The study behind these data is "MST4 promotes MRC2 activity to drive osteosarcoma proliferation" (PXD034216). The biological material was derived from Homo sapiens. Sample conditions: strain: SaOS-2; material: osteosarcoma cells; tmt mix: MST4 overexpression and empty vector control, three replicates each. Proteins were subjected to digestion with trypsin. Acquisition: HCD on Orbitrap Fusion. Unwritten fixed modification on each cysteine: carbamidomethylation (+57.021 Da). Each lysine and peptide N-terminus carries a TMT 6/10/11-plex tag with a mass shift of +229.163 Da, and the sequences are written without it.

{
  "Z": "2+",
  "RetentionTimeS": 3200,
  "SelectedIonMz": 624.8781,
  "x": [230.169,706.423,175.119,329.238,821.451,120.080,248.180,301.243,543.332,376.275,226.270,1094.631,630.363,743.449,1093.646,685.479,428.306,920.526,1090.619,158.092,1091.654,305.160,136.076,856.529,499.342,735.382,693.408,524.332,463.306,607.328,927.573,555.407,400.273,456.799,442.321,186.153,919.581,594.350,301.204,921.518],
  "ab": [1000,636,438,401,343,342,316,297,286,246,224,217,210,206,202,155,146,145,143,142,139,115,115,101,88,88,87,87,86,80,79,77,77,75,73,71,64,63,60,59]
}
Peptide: VVN[+0.9840]SILAFR
Assignment confidence: secure
Modifications: deamidation on N3 | Theoretical neutral mass: 1247.7441 Da | Intensity explained: 63% | From protein: Aminoacylase-1 (ACY1, Q03154) | Position in protein: 222-230 | Order taken from the database: none
Labelled peaks: 120.08 -> immonium F; 158.09 -> y1-NH3+; 175.12 -> y1+; 230.17 -> cleaved tag; 301.24 -> a1+; 305.16 -> y2-NH3+; 329.24 -> b1+; 428.31 -> b2+; 543.33 -> b3+; 630.36 -> b4+; 706.42 -> y6+; 743.45 -> b5+; 821.45 -> y7+; 856.53 -> b6+; 920.53 -> y8+; 927.57 -> b7+